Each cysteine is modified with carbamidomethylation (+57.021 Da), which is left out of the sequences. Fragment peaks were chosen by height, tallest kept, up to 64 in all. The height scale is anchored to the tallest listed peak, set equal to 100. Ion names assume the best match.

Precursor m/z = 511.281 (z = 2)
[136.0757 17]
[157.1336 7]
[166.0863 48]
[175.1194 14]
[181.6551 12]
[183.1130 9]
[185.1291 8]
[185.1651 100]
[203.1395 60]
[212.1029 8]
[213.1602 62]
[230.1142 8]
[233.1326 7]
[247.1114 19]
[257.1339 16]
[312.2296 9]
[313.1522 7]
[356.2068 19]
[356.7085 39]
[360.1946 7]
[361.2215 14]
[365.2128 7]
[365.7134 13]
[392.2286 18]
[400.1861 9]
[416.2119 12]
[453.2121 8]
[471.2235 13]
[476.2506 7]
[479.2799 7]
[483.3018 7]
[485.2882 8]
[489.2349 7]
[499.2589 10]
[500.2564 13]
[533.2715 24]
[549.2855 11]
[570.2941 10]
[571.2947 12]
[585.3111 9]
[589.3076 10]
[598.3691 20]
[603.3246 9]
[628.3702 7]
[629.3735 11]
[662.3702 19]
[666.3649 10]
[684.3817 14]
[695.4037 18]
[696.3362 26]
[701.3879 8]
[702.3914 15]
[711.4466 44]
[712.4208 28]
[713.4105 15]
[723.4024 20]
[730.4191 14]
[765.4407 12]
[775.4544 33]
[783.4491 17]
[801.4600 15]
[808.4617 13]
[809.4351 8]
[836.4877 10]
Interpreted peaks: 175.1194 is y1, 183.1130 is b2-CH4SO, 247.1114 is b2, 360.1946 is b3, 479.2799 is prec-CH4SO 2+, 485.2882 is y4-CH4SO, 549.2855 is y4, 598.3691 is y5-CH4SO, 662.3702 is y5, 775.4544 is y6, 783.4491 is b7-CH4SO
Sequences that fit: {"VM(+15.99)ILM(+15.99)LNR": "90%"}
Modified residues: oxidation on M2 and oxidation on M5; Calculated mass: 1020.5460 Da; Matched intensity: 15%; Cleavages seen: 4 of 7; Protein: Probable fatty-acid-CoA ligase FadD5 (Fatty-acid-CoA synthetase) (Fatty-acid-CoA synthase) (fadD5, O07411); Position in protein: 79-86; Organism: Mycobacterium tuberculosis; Stretches of unproven order: V1-M2, M5-N7

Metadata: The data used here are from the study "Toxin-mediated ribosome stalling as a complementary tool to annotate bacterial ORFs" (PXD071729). Sample organism: Mycobacterium tuberculosis H37Rv. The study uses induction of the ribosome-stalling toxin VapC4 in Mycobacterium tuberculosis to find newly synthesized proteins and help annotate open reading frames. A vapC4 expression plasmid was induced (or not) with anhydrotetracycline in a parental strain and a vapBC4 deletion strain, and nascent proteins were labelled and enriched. The proteins were cleaved with trypsin. MS/MS acquired on Orbitrap Eclipse.